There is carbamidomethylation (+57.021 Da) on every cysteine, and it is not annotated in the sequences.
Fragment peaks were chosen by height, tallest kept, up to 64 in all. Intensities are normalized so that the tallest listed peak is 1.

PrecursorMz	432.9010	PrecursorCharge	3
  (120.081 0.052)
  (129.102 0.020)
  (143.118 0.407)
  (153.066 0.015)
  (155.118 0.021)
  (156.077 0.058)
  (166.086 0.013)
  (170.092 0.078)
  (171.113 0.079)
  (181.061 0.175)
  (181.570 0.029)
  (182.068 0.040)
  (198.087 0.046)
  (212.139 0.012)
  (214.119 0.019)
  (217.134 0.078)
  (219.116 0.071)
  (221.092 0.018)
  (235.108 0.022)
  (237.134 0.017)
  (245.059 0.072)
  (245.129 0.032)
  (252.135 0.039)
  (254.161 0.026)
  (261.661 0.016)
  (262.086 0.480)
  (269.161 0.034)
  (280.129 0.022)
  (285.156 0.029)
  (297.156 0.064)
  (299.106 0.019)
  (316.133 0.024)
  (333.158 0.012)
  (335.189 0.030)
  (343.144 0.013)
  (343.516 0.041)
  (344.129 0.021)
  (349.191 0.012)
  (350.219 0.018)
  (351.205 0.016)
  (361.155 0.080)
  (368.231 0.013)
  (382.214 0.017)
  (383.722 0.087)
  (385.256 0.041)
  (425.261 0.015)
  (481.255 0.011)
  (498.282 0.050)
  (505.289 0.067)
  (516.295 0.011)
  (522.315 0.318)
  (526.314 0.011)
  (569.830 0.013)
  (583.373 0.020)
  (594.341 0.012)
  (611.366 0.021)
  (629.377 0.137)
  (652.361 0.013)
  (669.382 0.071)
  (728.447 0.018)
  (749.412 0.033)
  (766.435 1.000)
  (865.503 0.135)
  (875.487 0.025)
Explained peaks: 156.077 -> y1 +H, 269.161 -> y2 +L, 425.261 -> y3 +R, 522.315 -> y4 +P, 261.661 -> y4(2+), 669.382 -> y5 +F, 766.435 -> y6 +P, 383.722 -> y6(2+), 865.503 -> y7 +V, 171.113 -> b2 +AV, 285.156 -> b3 +N, 505.289 -> y4-NH3, 652.361 -> y5-NH3, 749.412 -> y6-NH3, 143.118 -> a2, 214.119 -> internal-VN, 217.134 -> internal-PF-CO, 245.129 -> internal-PF, 254.161 -> internal-PR, 262.086 -> internal-NM[+15.9949], 361.155 -> internal-VNM[+15.9949], 498.282 -> internal-PFPR, 611.366 -> internal-PFPRL, 120.081 -> imm. F
Likeliest peptide: AVNM[+15.9949]VPFPRLH, probability 99%
Mass error: +0.2 ppm | Neutral mass: 1295.681 Da | Residues whose order the peaks leave open: A1-V2

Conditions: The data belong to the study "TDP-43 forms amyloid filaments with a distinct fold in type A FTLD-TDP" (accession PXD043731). The specimen is from Homo sapiens. The study determines cryo-EM structures of assembled TDP-43 filaments from prefrontal cortex of individuals with type A FTLD-TDP. Mass spectrometry of the sarkosyl-insoluble, pronase-treated filament fraction was used to identify post-translational modifications of assembled TDP-43. The two runs are STAGE-tip fractions of chymotryptic digests; there is no control group. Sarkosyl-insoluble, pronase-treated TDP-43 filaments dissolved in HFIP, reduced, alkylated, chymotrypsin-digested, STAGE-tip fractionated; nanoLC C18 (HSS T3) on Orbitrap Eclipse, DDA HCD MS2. Digestion enzyme: chymotrypsin. Acquisition details: instrument Orbitrap Eclipse, fragmentation HCD.